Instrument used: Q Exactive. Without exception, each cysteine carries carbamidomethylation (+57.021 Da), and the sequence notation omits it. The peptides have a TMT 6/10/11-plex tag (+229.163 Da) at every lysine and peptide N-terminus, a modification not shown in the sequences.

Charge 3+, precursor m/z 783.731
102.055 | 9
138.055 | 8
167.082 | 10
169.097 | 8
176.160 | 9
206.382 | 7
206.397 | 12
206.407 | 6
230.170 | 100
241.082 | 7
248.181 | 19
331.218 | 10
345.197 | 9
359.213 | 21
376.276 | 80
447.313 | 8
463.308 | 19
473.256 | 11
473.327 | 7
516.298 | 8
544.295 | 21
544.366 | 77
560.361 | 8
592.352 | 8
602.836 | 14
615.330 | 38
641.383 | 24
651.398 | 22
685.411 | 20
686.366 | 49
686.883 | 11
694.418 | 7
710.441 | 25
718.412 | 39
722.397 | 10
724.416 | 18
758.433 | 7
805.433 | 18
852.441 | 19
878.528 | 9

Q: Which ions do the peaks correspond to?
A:
tag ion	230.17
y1	376.28
y3	544.37
b5	686.37
b4	615.33
y5-H3PO4	710.44
y11-H3PO4++	651.40
b1	359.21
b3	544.30
b7-H3PO4	852.44
b10-H3PO4++	602.84
b12-H3PO4++	686.88
b2	473.26
a1	331.22
b13-H3PO4++	722.40
y7-H3PO4	878.53
immonium E	102.06
PVRAPA internal	592.35
AP internal	169.10
y2	447.31
a3	516.30

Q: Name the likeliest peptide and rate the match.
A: ENAAAPS[Phospho]PVRAPAPS[Phospho]PAK (99%)